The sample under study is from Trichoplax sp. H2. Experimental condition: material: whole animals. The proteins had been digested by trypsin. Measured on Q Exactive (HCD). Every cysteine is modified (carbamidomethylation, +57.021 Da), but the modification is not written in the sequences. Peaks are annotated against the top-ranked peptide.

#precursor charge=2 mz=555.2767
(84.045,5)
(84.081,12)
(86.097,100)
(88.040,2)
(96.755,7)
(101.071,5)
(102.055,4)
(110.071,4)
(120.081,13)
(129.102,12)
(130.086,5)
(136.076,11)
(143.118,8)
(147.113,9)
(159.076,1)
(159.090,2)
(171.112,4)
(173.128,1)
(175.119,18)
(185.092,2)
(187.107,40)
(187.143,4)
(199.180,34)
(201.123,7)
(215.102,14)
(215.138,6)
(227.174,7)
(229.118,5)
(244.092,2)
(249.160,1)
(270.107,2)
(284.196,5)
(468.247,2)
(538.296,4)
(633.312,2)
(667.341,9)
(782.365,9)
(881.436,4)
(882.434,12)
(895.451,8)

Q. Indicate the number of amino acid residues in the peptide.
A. Its length is 9 residues.

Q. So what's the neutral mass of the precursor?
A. 1108.539 Da, the result of (m/z minus 1.00728) times 2.

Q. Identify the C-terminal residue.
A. R, that is, arginine.

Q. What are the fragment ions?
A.
| m/z | ion |
|---|---|
| 175.119 | y1 |
| 538.296 | y4 |
| 667.341 | y5 |
| 782.365 | y6 |
| 895.451 | y7 |
| 215.102 | b2 |
| 88.040 | a1 |
| 187.107 | a2 |
| 173.128 | internal TV-CO |
| 201.123 | internal TV |
| 229.118 | internal LD |
| 84.045 | imm E-H2O |
| 86.097 | imm L/I |
| 102.055 | imm E |
| 136.076 | imm Y |

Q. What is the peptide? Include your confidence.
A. DVLDEYTVR
Posterior probability: 0.99

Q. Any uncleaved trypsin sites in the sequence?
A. No site was missed.